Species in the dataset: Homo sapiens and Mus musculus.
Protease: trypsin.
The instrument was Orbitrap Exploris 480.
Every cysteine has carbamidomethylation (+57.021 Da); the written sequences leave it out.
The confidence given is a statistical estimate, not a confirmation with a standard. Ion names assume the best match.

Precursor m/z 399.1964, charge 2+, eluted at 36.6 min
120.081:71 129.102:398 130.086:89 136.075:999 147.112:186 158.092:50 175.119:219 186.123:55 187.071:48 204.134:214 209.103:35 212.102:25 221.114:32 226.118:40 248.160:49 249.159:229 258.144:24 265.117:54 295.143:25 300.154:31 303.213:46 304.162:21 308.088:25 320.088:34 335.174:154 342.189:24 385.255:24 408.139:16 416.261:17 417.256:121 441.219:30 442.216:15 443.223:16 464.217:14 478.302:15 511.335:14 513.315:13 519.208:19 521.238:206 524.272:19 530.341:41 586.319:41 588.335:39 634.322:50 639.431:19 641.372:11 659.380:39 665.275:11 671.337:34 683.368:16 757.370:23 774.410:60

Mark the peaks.
136.08 → Imm-Y
129.10 → y1-18
249.16 → a2
204.13 → y2
521.24 → y5
147.11 → y1
335.17 → y3
130.09 → y1-17
186.12 → y2-18
634.32 → y6
187.07 → internal GE
300.15 → internal IGE
464.22 → y4

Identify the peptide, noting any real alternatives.
YIGEMGK
Probability correct: 99%
Not ruled out: n/a